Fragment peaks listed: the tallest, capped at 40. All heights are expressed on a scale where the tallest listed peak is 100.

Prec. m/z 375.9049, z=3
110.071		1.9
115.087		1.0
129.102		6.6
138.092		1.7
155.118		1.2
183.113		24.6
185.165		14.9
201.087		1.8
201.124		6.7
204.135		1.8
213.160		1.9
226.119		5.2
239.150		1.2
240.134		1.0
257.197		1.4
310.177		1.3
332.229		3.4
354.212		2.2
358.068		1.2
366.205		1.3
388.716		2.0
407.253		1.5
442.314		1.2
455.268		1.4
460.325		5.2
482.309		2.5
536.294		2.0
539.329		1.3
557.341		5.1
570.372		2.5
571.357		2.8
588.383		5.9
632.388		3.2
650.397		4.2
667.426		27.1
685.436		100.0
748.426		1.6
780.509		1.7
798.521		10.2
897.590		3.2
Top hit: EVVIPQKKGK
Match probability: 0.99
Elemental formula: C51H92N14O14; Monoisotopic mass: 1124.6917 Da; Precursor error: +1.0 ppm; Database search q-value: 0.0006; Source protein: Nucleolin (NCL, P19338); Species: Homo sapiens; Observed mass: 1124.693 Da; Residues the ladder does not order: E1-V2, G9-K10
Annotation:
110.071		1.9 "?"
115.087		1.0 "?"
129.102		6.6 "y1-H2O"
138.092		1.7 "?"
155.118		1.2 "?"
183.113		24.6 "?"
185.165		14.9 "internal-VI-CO"
201.087		1.8 "?"
201.124		6.7 "a2"
204.135		1.8 "y2"
213.160		1.9 "internal-VI"
226.119		5.2 "internal-PQ"
239.150		1.2 "?"
240.134		1.0 "?"
257.197		1.4 "internal-KK"
310.177		1.3 "b3-H2O"
332.229		3.4 "y3"
354.212		2.2 "internal-PQK"
358.068		1.2 "?"
366.205		1.3 "?"
388.716		2.0 "?"
407.253		1.5 "?"
442.314		1.2 "y4-H2O"
455.268		1.4 "?"
460.325		5.2 "y4"
482.309		2.5 "internal-PQKK"
536.294		2.0 "?"
539.329		1.3 "internal-PQKKG"
557.341		5.1 "?"
570.372		2.5 "?"
571.357		2.8 "y5-NH3"
588.383		5.9 "y5"
632.388		3.2 "?"
650.397		4.2 "?"
667.426		27.1 "?"
685.436		100.0 "y6"
748.426		1.6 "?"
780.509		1.7 "?"
798.521		10.2 "y7"
897.590		3.2 "y8"

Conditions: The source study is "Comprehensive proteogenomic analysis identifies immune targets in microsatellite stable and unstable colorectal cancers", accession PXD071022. The sample was obtained from Homo sapiens. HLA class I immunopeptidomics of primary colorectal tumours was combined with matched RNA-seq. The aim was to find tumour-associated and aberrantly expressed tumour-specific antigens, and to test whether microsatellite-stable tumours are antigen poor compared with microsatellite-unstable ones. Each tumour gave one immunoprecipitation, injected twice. Sample details: material: primary tumor tissue (colon); clinical group: colorectal adenocarcinoma; extract: HLA class I peptides (W6/32 immunoprecipitation). Enzyme: none (no digestion step). Data acquired on Orbitrap Ascend.